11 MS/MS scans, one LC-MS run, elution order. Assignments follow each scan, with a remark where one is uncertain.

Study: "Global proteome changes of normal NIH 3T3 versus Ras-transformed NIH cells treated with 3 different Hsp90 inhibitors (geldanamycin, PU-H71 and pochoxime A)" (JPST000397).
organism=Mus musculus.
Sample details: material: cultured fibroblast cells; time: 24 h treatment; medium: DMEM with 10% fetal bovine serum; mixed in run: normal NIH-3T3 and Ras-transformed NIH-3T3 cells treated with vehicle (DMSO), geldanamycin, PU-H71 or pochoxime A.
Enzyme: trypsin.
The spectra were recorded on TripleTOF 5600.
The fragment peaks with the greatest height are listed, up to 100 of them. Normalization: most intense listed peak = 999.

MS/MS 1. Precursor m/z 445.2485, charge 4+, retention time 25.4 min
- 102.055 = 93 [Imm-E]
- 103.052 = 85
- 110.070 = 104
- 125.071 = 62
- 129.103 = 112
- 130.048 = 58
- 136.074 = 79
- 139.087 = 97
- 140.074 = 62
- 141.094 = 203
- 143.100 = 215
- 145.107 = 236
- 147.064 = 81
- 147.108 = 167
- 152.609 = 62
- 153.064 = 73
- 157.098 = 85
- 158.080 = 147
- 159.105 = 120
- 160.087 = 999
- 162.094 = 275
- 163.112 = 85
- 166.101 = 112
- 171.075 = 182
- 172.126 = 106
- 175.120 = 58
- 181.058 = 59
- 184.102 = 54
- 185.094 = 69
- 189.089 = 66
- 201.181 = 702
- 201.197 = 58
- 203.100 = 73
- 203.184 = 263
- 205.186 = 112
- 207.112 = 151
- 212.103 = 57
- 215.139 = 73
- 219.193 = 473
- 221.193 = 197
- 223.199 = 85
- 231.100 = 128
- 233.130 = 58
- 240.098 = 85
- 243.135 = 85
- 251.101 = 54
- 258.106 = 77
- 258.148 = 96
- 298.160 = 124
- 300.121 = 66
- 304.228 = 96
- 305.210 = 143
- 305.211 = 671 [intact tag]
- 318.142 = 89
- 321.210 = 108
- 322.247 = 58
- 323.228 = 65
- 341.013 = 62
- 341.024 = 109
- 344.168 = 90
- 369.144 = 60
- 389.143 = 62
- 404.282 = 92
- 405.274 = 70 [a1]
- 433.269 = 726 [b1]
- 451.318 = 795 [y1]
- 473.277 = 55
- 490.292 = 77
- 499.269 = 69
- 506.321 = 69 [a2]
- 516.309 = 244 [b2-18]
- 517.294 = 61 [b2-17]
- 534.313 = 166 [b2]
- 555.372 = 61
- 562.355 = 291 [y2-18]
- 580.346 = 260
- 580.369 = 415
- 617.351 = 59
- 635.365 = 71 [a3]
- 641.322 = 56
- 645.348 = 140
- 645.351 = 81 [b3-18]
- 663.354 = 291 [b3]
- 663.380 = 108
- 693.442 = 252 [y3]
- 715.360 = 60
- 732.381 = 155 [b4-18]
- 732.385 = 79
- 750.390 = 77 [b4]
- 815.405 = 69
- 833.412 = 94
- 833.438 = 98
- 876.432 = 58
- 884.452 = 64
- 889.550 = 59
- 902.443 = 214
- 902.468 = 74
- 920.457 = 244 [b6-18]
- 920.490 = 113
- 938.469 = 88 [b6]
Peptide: (+304.21)-QTESTSFLEK(+304.21) (prob. 0.99)
Formula: C64[13C]14H128N18[15N]2O26
Error: -3.9 ppm

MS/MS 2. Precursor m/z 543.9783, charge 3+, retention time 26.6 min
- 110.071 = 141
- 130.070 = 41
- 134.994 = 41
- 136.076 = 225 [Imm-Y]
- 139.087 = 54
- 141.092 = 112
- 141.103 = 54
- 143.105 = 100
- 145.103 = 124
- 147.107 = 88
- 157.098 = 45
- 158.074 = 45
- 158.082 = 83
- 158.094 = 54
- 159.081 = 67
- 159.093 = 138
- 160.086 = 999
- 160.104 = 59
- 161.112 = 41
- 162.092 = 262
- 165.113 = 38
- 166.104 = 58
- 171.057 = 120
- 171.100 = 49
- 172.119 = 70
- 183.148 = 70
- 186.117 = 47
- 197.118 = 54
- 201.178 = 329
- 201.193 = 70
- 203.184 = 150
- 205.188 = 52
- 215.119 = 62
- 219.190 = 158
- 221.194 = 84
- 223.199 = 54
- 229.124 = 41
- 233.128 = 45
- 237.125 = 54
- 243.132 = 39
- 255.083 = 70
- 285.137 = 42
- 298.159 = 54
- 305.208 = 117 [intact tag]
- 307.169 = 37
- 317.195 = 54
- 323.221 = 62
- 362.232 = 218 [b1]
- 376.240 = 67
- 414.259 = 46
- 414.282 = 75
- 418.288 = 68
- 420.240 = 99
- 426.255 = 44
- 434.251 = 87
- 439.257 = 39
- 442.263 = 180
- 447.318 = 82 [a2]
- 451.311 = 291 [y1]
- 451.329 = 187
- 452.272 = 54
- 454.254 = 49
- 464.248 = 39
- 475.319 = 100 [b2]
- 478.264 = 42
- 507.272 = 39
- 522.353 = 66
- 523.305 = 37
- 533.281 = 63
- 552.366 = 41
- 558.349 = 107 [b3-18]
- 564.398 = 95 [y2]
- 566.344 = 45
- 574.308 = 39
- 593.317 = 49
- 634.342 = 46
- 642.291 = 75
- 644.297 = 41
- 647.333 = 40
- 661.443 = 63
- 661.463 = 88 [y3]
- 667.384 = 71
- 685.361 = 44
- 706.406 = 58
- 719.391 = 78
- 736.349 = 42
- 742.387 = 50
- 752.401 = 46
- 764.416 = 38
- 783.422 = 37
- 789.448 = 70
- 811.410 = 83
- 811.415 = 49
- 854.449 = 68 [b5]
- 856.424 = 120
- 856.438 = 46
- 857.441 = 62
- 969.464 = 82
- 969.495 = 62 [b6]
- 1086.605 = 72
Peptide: (+304.21)-GITYDDPIK(+304.21) (prob. 0.75)

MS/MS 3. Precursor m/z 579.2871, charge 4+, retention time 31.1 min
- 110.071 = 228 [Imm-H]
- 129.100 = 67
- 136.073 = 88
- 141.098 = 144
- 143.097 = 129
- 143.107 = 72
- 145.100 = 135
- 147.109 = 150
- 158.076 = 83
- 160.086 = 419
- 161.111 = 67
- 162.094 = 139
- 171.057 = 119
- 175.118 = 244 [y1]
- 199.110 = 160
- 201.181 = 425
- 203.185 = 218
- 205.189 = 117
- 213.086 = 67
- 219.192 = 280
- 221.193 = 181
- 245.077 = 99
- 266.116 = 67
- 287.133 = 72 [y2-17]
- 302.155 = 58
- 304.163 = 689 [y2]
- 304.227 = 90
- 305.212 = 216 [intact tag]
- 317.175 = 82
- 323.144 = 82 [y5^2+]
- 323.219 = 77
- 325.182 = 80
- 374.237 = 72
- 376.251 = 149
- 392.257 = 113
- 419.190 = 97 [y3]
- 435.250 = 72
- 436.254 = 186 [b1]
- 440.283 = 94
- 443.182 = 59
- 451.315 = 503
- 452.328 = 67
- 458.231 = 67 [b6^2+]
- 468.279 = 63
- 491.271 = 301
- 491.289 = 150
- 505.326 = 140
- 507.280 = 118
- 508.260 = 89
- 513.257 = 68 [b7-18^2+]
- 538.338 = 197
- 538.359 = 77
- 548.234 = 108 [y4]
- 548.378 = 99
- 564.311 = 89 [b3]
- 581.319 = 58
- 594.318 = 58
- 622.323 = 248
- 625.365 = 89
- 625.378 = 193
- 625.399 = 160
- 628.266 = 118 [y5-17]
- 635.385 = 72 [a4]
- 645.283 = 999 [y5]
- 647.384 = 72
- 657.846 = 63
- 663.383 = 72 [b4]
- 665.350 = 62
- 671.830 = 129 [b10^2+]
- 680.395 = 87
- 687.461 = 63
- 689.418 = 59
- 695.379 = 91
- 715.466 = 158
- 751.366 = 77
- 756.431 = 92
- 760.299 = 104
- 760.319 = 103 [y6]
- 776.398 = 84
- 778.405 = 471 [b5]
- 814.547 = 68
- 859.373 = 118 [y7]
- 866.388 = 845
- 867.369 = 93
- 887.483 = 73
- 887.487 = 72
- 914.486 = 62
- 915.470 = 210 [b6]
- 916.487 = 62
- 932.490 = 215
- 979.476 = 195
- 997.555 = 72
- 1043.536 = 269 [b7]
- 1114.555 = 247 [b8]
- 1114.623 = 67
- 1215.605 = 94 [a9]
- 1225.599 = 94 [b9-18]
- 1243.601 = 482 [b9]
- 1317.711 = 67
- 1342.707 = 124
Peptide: (+304.21)-MAGVDHQAEVIVDPEDER (prob. 0.99)
Formula: C90[13C]7H156N27[15N]O35S
Error: -0.9 ppm

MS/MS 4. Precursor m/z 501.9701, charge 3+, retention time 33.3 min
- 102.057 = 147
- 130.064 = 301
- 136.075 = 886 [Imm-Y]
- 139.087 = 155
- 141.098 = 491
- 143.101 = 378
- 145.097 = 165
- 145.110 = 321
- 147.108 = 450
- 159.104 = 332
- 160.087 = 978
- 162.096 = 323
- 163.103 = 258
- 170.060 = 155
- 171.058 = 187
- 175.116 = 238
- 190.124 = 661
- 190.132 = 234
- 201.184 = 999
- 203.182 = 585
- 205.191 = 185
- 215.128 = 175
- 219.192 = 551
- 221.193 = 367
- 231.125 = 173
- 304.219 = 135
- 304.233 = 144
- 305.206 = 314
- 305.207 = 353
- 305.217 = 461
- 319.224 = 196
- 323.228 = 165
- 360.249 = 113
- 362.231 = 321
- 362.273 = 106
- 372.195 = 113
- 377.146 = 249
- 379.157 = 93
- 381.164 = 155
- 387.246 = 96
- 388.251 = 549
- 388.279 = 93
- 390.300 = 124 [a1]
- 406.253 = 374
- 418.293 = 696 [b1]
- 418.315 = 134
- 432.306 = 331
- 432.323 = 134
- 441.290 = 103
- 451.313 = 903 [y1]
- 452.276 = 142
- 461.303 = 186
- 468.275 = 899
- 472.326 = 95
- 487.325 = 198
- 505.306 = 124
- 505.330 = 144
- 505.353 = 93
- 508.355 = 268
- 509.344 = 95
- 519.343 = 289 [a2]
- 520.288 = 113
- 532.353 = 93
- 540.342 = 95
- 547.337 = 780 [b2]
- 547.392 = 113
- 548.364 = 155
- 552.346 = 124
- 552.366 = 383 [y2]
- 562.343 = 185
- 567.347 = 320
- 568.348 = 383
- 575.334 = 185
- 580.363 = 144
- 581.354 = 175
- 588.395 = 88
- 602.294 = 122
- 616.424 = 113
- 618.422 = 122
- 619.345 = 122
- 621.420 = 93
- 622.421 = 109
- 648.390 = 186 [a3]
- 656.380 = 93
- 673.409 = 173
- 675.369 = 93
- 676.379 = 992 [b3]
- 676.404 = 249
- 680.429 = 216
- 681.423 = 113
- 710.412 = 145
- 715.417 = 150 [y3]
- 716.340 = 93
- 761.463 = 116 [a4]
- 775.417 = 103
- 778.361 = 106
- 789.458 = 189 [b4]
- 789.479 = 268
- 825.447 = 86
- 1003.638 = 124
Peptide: (+304.21)-LEELYTK(+304.21) (prob. 0.80)

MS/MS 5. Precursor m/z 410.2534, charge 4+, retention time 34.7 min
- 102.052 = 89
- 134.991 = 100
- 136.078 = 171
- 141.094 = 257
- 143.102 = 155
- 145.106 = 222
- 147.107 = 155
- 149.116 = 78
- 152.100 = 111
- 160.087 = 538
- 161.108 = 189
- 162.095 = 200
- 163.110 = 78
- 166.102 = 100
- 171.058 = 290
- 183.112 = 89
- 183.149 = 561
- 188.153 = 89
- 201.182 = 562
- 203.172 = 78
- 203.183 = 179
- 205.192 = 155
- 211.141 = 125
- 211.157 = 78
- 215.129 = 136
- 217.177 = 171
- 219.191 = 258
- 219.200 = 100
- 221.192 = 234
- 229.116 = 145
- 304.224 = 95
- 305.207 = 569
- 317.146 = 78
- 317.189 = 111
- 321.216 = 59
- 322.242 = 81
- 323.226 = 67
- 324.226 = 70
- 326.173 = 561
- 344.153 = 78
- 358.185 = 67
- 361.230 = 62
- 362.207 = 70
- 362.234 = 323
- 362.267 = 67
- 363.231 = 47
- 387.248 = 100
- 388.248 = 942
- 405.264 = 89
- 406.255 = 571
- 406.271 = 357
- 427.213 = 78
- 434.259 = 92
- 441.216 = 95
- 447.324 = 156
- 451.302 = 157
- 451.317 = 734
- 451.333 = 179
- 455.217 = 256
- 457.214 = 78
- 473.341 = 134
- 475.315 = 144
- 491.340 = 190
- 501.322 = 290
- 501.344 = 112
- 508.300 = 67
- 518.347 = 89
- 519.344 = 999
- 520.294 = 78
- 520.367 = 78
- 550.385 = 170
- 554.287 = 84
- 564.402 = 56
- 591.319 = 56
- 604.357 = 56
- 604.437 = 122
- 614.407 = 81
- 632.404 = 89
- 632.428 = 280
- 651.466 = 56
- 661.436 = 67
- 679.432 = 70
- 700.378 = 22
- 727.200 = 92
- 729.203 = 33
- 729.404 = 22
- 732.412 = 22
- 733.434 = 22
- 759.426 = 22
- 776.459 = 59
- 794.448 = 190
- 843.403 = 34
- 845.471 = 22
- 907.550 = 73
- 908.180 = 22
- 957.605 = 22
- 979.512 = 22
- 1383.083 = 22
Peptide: not identified

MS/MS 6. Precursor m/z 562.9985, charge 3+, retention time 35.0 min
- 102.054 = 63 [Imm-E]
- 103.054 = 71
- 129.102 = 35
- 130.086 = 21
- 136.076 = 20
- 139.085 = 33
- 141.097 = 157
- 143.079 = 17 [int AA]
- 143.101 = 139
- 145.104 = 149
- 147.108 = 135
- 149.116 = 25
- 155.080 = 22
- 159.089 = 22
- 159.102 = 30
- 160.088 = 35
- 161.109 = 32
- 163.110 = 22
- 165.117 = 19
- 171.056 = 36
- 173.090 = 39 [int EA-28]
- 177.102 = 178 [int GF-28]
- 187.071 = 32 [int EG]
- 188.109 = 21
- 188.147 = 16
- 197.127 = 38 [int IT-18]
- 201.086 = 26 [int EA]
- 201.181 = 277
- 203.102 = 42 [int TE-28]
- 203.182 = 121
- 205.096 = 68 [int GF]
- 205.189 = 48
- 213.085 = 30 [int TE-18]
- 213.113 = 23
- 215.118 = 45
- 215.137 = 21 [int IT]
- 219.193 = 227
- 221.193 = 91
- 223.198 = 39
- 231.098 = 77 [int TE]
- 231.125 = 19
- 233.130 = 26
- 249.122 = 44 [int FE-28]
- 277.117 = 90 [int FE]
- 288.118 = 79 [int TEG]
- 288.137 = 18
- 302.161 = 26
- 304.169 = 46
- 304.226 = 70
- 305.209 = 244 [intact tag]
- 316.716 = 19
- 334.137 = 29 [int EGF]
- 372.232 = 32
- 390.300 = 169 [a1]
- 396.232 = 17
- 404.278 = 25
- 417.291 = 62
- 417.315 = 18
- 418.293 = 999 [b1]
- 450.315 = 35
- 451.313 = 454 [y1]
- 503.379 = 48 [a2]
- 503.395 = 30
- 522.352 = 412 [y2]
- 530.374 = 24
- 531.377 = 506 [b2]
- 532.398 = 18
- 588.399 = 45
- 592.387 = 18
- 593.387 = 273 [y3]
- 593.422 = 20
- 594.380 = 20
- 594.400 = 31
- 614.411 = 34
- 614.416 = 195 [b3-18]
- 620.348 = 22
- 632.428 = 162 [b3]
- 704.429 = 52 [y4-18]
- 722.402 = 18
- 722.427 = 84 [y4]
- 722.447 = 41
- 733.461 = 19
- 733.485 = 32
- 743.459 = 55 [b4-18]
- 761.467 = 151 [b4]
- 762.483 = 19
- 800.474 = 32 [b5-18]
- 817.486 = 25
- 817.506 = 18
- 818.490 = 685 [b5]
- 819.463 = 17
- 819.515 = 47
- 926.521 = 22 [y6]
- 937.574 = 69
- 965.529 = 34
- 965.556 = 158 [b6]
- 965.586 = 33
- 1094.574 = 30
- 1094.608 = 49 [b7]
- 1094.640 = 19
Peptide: (+304.21)-IITEGFEAAK(+304.21) (prob. 0.99)
Formula: C63[13C]14H127N17[15N]2O22
Error: -4.5 ppm

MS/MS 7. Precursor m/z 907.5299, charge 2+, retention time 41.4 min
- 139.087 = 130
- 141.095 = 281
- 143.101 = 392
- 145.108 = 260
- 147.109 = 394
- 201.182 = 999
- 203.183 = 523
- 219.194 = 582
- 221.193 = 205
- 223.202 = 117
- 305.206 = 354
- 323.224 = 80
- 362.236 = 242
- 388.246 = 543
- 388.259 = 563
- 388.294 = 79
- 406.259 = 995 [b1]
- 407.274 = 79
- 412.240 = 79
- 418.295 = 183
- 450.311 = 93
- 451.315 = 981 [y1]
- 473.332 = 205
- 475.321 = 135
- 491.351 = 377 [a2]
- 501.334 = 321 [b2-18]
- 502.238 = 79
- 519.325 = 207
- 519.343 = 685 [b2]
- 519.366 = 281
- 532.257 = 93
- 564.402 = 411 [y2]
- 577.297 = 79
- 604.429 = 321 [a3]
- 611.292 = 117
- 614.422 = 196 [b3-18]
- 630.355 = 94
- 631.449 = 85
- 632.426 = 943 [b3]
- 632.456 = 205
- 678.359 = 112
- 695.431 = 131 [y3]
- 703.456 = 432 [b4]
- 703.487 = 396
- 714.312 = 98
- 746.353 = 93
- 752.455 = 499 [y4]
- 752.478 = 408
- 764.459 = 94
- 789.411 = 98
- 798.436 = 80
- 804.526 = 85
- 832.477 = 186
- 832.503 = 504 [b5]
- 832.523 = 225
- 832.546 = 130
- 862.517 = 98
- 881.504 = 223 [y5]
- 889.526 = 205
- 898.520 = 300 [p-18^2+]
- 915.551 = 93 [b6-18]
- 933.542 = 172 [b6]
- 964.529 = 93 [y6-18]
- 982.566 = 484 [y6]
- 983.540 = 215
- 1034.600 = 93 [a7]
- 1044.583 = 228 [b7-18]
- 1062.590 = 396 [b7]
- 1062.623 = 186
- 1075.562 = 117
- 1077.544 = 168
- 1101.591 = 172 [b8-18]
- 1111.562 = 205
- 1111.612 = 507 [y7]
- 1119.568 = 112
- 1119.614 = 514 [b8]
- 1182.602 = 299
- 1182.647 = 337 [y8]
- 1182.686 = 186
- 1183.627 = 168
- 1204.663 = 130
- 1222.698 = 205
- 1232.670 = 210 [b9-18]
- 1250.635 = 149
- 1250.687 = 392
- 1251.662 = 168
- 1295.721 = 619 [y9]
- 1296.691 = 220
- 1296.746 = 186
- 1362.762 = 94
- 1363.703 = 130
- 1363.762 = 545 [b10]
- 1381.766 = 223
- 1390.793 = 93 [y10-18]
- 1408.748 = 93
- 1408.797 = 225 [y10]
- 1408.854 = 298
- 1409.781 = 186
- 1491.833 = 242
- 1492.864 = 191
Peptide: (+304.21)-TILAETEGMLK(+304.21) (prob. 0.99)
Formula: C66[13C]14H140N18[15N]2O24S
Error: -1.5 ppm

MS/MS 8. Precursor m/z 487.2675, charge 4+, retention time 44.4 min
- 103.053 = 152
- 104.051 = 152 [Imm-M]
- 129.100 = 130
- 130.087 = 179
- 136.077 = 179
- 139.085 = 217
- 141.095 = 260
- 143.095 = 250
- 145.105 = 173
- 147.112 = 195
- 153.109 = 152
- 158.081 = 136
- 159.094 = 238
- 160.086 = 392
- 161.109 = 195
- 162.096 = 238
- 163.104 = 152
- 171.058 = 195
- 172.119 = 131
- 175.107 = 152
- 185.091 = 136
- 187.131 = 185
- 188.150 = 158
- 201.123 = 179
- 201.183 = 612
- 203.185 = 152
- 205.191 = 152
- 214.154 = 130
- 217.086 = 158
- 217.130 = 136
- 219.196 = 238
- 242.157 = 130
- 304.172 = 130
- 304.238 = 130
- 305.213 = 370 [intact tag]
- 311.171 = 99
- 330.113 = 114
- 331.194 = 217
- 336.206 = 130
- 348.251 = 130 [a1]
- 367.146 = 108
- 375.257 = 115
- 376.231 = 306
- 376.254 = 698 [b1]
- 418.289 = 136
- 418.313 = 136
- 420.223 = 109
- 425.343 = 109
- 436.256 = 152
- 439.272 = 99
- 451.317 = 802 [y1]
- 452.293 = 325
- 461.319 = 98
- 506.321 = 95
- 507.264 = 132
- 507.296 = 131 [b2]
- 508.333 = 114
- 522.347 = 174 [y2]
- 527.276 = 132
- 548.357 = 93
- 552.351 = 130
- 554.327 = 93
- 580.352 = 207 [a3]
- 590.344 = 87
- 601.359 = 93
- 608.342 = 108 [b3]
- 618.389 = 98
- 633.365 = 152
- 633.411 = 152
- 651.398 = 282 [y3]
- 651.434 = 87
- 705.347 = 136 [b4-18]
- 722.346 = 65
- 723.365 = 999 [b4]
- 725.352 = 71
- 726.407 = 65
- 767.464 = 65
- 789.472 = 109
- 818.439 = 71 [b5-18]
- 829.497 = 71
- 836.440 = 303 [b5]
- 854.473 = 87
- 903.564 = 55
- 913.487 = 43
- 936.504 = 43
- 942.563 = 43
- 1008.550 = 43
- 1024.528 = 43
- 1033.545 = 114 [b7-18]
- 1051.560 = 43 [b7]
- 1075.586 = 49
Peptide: (+304.21)-AMTDLQSMLEAK(+304.21) (prob. 0.99)
Formula: C69[13C]14H144N20[15N]2O26S2
Error: -3.3 ppm

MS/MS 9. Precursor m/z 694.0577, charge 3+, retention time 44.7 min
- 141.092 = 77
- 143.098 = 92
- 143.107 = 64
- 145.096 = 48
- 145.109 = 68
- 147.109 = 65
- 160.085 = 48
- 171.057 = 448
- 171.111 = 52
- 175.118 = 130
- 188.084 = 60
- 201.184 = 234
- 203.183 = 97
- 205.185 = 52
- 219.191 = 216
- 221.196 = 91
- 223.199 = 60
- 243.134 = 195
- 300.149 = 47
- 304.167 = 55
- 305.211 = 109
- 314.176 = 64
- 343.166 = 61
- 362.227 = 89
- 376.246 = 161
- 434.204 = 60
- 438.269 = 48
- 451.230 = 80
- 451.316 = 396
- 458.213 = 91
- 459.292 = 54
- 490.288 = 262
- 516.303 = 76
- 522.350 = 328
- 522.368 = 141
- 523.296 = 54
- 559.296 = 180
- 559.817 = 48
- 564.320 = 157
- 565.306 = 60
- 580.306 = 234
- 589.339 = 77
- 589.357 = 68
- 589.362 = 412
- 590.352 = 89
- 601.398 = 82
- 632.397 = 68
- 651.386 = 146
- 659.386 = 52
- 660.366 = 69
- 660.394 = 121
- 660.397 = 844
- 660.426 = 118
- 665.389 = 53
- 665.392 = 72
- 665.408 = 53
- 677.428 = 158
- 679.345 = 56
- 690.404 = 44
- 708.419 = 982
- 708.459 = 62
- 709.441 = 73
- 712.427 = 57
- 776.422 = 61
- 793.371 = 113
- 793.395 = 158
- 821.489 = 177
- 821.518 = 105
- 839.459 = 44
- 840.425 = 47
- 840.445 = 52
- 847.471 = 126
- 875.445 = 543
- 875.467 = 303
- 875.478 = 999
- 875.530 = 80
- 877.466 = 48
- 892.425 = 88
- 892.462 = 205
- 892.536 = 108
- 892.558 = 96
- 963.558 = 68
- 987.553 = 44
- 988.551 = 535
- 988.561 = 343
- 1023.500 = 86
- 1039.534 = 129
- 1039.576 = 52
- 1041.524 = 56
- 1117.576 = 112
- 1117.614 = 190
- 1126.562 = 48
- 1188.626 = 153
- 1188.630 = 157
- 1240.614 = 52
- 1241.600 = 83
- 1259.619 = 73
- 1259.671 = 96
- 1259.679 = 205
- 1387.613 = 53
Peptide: not identified

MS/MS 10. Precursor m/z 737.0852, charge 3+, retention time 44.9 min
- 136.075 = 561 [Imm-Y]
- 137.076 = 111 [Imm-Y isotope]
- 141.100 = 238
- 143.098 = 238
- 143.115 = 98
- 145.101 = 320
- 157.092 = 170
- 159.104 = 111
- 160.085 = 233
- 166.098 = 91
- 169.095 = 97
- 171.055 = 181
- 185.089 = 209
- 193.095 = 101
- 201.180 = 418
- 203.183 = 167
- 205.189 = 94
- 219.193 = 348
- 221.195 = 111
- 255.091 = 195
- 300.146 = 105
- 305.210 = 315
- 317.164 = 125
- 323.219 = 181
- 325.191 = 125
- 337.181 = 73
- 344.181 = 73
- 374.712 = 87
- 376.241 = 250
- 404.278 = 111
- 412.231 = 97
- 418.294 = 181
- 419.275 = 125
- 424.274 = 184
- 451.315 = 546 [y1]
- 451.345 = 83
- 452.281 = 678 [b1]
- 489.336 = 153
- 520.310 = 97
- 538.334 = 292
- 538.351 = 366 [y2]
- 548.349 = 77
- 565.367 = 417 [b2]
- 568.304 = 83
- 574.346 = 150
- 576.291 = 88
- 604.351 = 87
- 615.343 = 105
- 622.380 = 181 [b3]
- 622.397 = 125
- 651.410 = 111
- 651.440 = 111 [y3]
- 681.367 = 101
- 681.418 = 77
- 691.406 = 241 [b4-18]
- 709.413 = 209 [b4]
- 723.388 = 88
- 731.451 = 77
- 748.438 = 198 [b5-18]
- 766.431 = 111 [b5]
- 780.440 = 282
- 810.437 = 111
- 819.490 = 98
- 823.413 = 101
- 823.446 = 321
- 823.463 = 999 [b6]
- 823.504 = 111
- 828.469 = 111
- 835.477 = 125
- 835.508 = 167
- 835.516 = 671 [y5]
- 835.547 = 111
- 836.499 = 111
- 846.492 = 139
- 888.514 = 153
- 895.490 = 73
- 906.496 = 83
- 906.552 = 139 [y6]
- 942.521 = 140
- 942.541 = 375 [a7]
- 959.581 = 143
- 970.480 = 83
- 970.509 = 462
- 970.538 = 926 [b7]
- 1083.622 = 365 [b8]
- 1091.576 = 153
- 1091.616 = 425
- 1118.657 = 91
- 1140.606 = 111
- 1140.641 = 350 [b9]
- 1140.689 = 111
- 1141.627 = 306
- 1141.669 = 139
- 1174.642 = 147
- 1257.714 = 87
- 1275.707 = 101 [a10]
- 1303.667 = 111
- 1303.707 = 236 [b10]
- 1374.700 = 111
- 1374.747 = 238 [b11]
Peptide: (+304.21)-FLGSGGFIGYAPSLSK(+304.21) (prob. 0.99)
Formula: C90[13C]14H161N23[15N]2O27
Error: -3.0 ppm

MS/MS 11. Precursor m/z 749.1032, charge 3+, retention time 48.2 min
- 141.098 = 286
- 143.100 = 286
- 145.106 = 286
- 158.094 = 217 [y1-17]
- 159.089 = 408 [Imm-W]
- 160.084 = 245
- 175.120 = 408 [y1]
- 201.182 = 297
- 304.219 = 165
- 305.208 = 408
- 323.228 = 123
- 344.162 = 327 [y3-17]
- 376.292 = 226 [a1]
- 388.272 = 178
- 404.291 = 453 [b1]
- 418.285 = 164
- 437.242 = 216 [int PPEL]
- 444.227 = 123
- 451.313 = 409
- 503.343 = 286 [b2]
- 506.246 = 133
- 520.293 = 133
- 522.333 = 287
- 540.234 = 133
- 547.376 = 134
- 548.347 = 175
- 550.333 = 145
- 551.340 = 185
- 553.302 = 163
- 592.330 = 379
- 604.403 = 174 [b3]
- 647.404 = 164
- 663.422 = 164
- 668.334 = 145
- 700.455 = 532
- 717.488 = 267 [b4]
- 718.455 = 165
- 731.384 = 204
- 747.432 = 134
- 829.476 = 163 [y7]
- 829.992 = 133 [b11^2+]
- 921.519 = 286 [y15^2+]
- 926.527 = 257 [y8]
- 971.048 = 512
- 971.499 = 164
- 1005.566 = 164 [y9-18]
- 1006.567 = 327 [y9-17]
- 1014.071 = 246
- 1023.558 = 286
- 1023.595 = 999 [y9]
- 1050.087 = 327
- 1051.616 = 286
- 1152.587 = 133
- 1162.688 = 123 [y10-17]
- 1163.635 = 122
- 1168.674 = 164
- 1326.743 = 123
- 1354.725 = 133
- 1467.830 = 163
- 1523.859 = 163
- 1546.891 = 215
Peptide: (+304.21)-VVTLWYRPPELLLGER (prob. 0.99)
Formula: C99[13C]7H169N26[15N]O26
Error: -2.7 ppm